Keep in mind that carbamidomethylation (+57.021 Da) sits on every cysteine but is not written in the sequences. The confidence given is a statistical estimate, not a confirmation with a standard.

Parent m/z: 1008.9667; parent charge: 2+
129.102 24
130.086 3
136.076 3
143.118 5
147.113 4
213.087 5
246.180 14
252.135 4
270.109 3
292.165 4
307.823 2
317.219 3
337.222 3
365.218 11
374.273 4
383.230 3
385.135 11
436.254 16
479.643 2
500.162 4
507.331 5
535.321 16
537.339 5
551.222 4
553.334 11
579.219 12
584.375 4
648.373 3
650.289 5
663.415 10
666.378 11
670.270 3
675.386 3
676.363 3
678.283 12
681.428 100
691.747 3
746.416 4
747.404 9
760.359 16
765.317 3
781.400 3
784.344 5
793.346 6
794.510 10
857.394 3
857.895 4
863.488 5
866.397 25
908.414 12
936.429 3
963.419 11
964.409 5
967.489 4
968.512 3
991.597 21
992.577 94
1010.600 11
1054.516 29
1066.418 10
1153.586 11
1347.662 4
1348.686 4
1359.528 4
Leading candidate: AVDPDGDGHVSWDEYKVK
Assignment confidence: very high, 99%
Next best: -
PTMs: none; Chemical formula: C89H129N23O31; Calculated mass: 2015.9225 Da; Mass error: -1.8 ppm; Explained intensity: 31%; Protein match: 45 kDa calcium-binding protein (SDF4, Q9BRK5); Residues: 148-165; Measured neutral mass: 2015.919 Da; Residues whose order the peaks leave open: A1-D3, P4-D5, G6-D7, G8-H9
Fragment ions:
- y1, 147.113
- y2, 246.180
- y3, 374.273
- y4, 537.339
- y5, 666.378
- y6, 781.400
- y7, 967.489
- y8, 1054.516
- y9, 1153.586
- y11, 1347.662
- y13++, 760.359
- y15++, 866.397
- b7, 670.270
- b10, 963.419
- y1-H2O, 129.102
- y1-NH3, 130.086
- y5-H2O, 648.373
- y15-H2O++, 857.394
- y15-NH3++, 857.895
- a2, 143.118
- int PDG, 270.109
- int DPDG, 385.135
- immonium Y, 136.076

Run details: The analysed material came from Homo sapiens. Enzymatic digestion was performed using trypsin. Fragmentation = HCD.